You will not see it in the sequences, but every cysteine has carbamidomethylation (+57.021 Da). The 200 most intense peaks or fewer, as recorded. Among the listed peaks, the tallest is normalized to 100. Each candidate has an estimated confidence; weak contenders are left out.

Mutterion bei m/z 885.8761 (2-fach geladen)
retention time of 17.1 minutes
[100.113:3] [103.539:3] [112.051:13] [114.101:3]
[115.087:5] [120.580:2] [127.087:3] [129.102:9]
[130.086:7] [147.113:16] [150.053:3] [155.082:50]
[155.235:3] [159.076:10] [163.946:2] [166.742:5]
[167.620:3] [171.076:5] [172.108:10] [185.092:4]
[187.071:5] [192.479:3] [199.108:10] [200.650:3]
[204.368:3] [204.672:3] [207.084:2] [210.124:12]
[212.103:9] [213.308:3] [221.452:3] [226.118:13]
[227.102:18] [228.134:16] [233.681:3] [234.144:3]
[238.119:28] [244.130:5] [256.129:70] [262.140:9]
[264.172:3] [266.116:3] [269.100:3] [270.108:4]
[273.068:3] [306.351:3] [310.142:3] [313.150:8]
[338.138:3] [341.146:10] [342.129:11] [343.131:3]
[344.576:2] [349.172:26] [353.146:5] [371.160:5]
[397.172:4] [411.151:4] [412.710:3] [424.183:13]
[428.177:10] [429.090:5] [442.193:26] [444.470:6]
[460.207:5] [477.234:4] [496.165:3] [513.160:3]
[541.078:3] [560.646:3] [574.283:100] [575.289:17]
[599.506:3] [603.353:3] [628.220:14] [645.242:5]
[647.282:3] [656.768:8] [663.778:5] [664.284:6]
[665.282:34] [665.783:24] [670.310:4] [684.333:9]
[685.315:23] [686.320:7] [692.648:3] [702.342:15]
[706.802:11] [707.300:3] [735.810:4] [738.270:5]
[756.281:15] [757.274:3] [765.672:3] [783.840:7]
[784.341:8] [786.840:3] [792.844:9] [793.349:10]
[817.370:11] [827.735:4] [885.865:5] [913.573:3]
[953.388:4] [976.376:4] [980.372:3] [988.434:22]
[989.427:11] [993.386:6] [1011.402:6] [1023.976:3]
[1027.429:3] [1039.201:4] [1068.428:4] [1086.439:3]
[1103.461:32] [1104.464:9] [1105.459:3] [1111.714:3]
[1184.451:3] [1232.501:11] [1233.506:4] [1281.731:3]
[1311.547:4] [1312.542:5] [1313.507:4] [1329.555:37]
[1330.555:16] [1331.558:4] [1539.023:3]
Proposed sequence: ADPGTPEN(deam)GNDQPQSDK - confident, 99%
Modifications: deamidation on N8
Chemical formula: C70H107N21O33
Monoisotopic mass: 1769.7340 Da
Precursor mass error: +2.0 ppm
Bonds covered: 13 of 16
Species: Homo sapiens
Precursor neutral mass: 1769.738 Da
Stretches of unproven order: A1-D2, P3-G4, G9-N10
What each peak is:
m/z 127.087: PG-28 internal
m/z 129.102: y1-18
m/z 130.086: y1-17
m/z 147.113: y1
m/z 155.082: PG internal
m/z 159.076: a2
m/z 187.071: b2
m/z 199.108: TP internal
m/z 226.118: QP internal
m/z 227.102: PE internal
m/z 244.130: y2-18
m/z 256.129: a3
m/z 262.140: y2
m/z 266.116: b3-18
m/z 270.108: DPG internal
m/z 313.150: a4
m/z 341.146: b4
m/z 342.129: PEN(deam) internal
m/z 343.131: PEN(deam) internal isotope
m/z 349.172: y3
m/z 424.183: b5-18
m/z 428.177: PQSD internal
m/z 442.193: b5
m/z 460.207: y4-17
m/z 477.234: y4
m/z 574.283: y5
m/z 575.289: y5 isotope
m/z 628.220: PEN(deam)GND internal
m/z 656.768: y12-17^2+
m/z 665.282: y12^2+
m/z 665.783: y12^2+ isotope
m/z 684.333: y6-18
m/z 685.315: y6-17
m/z 686.320: y6-17 isotope
m/z 702.342: y6
m/z 706.802: y13-18^2+
m/z 707.300: y13-18^2+ isotope
m/z 735.810: y14-17^2+
m/z 783.840: y15-18^2+
m/z 784.341: y15-18^2+ isotope
m/z 792.844: y15^2+
m/z 793.349: y15^2+ isotope
m/z 817.370: y7
m/z 988.434: y9
m/z 1086.439: y10-17
m/z 1103.461: y10
m/z 1104.464: y10 isotope
m/z 1105.459: y10 2nd isotope
m/z 1232.501: y11
m/z 1233.506: y11 isotope
m/z 1311.547: y12-18
m/z 1312.542: y12-18 isotope
m/z 1329.555: y12
m/z 1330.555: y12 isotope
m/z 1331.558: y12 2nd isotope

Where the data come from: Sample: Homo sapiens. Digestion: trypsin. For these spectra the fragmentation method was HCD.